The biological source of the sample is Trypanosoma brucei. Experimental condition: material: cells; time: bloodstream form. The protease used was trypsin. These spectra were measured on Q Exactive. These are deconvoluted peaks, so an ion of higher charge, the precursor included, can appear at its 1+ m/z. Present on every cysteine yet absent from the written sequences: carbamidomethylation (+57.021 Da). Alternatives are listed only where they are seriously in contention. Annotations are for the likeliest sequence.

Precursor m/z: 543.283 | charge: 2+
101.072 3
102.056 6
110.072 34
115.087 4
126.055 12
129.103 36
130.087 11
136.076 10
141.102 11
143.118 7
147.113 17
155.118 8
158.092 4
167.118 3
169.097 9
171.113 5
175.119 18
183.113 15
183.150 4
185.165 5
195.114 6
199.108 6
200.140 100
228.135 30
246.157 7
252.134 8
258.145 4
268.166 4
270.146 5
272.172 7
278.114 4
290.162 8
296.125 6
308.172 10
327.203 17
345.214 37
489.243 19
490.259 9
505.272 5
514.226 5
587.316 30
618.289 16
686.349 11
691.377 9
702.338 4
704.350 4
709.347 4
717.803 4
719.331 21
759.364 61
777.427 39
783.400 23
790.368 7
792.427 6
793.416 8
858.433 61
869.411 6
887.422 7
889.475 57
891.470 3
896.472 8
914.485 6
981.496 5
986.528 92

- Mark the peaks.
  101.072: imm(Q); 129.103: y1-H2O; 130.087: y1-NH3; 147.113: y1; 200.140: a2; 228.135: b2; 327.203: b3; 345.214: y3; 587.316: y5; 702.338: y6; 759.364: y7; 858.433: y8

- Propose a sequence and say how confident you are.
  NLVGDNQPTK
How sure: 99%
Also possible: n/a

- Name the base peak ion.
  The ion a2 gives the peak at m/z 200.140; it corresponds to the first 2 residues (NL), charge 1+, minus CO.

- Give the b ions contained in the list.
  b2 and b3.